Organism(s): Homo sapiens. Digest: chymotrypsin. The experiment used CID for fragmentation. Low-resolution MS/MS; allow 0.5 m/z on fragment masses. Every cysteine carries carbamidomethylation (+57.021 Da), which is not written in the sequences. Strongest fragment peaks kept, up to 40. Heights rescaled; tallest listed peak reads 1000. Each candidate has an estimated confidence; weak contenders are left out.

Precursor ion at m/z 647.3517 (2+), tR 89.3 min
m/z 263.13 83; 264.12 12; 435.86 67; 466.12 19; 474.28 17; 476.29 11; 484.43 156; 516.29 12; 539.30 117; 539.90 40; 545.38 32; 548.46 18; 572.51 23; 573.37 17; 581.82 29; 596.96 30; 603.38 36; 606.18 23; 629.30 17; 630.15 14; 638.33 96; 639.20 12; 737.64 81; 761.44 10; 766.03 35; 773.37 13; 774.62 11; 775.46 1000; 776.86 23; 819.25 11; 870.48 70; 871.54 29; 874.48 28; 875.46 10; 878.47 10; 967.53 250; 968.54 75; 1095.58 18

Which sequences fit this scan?
1) TPQPPGLERLW - 99%

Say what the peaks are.
474.28 -> y3+; 603.38 -> y4+; 870.48 -> y7+; 435.86 -> y7++; 967.53 -> y8+; 484.43 -> y8++; 596.96 -> y10++; 545.38 -> b10++; 539.30 -> y9-H2O++; 638.33 -> parent-H2O++; 871.54 -> y7+ isotope; 968.54 -> y8+ isotope